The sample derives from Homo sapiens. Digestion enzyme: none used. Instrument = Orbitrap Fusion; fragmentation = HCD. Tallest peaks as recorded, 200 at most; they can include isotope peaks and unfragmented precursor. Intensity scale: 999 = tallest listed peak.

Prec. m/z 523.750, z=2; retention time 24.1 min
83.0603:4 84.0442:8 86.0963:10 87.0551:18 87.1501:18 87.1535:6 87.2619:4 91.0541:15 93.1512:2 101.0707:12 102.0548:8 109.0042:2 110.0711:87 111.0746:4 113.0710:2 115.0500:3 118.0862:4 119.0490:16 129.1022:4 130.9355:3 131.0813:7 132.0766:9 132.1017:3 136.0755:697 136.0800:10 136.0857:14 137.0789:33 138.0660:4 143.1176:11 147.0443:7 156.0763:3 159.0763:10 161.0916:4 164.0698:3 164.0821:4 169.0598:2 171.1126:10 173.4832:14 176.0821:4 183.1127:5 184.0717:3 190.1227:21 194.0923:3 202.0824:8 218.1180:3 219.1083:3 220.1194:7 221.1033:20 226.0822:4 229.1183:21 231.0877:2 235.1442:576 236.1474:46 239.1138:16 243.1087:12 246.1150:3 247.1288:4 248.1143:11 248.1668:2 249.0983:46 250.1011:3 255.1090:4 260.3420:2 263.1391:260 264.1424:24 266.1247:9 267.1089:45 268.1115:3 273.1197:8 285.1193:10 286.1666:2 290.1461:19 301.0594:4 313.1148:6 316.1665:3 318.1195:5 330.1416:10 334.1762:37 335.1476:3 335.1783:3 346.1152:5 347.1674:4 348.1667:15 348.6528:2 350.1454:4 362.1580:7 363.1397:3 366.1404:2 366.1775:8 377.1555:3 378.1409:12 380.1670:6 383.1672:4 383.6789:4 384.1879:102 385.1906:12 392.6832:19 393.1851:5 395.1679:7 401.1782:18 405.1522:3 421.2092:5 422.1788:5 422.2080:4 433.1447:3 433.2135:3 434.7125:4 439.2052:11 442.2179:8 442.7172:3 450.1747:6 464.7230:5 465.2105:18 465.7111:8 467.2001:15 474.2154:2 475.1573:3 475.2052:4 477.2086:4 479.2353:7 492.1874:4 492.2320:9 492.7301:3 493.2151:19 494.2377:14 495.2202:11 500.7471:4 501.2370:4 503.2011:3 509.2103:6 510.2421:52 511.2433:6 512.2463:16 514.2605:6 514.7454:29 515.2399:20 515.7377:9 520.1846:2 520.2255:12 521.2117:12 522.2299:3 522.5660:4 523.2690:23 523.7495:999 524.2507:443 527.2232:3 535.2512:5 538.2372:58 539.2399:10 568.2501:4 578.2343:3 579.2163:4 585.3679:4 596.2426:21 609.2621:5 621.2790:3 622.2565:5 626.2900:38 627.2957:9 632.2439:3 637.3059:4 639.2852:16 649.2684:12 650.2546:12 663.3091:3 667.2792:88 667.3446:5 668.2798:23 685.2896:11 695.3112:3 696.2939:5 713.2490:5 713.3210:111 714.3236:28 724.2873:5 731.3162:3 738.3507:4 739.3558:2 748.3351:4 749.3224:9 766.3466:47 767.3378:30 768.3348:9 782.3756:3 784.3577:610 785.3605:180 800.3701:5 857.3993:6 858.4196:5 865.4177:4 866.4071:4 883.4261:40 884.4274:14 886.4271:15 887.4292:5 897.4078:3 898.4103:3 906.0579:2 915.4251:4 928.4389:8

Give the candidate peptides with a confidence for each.
YVASNQHEV
Probability correct: 99%

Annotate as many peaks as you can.
immonium E-H2O (84.0442); immonium N (87.0551); immonium Q (101.0707); immonium E (102.0548); immonium H (110.0711); immonium H+i (111.0746); y1 (118.0862); int AS-CO (131.0813); immonium Y (136.0755); immonium Y+i (137.0789); int VA-CO (143.1176); int AS (159.0763); int VA (171.1126); int SN-H2O (184.0717); int SN (202.0824); y2-H2O (229.1183); a2 (235.1442); a2+i (236.1474); int HE-CO (239.1138); int NQ (243.1087); y2 (247.1288); y4-NH3^2 (248.1143); int HE-H2O (249.0983); int HE-H2O+i (250.1011); int ASN-H2O (255.1090); b2 (263.1391); b2+i (264.1424); int QH (266.1247); int HE (267.1089); int HE+i (268.1115); int ASN (273.1197); b3-H2O (316.1665); int SNQ (330.1416); b3 (334.1762); b3+i (335.1783); y6-NH3^2 (348.6528); y3-H2O (366.1775); int QHE-H2O (377.1555); int NQH (380.1670); y7-H2O^2 (383.6789); y3 (384.1879); y3+i (385.1906); y7^2 (392.6832); y7^2+i (393.1851); int QHE (395.1679); int ASNQ (401.1782); b4 (421.2092); y8-H2O^2 (433.2135); y8^2 (442.2179); y8^2+i (442.7172); b8^2 (465.2105); b8^2+i (465.7111); int SNQH (467.2001); y4-H2O (494.2377); y4-NH3 (495.2202); int NQHE (509.2103); y4 (512.2463); prec-H2O^2 (514.7454); prec-NH3^2 (515.2399); prec-NH3^2+i (515.7377); prec^2 (523.7495); prec^2+i (524.2507); b5 (535.2512); y5-NH3 (609.2621); y5 (626.2900); y5+i (627.2957); b6 (663.3091); y6-H2O (695.3112); y6-NH3 (696.2939); y6 (713.3210); y6+i (714.3236); y7-H2O (766.3466); y7-NH3 (767.3378); y7-NH3+i (768.3348); y7 (784.3577); y7+i (785.3605); b7 (800.3701); y8-H2O (865.4177); y8-NH3 (866.4071); y8 (883.4261); y8+i (884.4274)

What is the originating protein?
RE1-silencing transcription factor (REST, Q13127), residues 339 to 347.

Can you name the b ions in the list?
b2, b3, b4, b5, b6, b7 and b8.